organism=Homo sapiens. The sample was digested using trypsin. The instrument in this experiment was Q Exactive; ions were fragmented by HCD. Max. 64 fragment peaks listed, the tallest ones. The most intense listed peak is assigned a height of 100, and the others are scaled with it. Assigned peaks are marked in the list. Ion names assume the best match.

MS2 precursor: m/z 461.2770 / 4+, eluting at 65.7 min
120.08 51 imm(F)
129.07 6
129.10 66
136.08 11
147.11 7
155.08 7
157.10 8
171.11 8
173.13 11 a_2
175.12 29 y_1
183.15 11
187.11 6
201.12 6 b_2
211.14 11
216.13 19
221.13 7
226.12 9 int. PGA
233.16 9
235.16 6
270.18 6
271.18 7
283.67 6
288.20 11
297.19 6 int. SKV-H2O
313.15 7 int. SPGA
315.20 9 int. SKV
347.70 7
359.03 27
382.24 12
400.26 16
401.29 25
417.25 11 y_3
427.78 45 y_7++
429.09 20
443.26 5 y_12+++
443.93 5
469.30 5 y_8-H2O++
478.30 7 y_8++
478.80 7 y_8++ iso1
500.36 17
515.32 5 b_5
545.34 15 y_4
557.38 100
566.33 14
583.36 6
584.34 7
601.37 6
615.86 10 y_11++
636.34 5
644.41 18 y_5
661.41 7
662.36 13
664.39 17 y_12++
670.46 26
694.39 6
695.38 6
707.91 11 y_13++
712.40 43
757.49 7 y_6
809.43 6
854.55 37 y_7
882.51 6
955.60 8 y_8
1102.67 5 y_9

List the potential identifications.
ISKVSPGAFTPLVKLER, probability 98%

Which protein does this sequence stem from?
Decorin (DCN, P07585), residues 117 to 133.

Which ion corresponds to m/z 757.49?
It is y_6 at m/z 757.49: the last 6 residues (LVKLER), charge 1+.

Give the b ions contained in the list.
b2 and b5.